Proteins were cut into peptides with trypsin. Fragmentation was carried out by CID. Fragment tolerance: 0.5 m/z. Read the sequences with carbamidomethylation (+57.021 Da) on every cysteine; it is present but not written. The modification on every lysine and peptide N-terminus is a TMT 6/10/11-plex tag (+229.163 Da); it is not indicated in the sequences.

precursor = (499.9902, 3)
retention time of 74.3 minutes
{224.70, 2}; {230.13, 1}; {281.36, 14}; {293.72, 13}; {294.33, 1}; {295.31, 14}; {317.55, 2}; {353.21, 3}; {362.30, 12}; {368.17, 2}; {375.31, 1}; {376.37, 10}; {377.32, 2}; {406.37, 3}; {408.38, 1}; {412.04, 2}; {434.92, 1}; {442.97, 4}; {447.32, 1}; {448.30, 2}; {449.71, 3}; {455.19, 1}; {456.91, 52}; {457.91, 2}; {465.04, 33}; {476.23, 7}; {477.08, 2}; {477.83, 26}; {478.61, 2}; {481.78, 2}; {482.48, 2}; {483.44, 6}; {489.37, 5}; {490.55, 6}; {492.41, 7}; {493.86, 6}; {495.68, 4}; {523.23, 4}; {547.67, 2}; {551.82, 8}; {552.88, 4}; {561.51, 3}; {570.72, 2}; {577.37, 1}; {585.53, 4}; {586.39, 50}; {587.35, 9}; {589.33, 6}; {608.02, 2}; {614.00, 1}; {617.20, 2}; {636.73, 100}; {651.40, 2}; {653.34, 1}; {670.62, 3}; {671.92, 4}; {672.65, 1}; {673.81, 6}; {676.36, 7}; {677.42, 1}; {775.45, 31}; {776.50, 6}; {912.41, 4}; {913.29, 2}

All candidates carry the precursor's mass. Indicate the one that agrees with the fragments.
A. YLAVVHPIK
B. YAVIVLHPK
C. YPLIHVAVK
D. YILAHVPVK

Candidate A.

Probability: 0.99
Peak labels: y3 2+ = 293.72, y4 2+ = 362.30, y1 = 376.37, y1 M+1 = 377.32, b6 2+ = 456.91, y2 = 489.37, y3 = 586.39, y3 M+1 = 587.35, b4 = 676.36, b4 M+1 = 677.42, b5 = 775.45, b5 M+1 = 776.50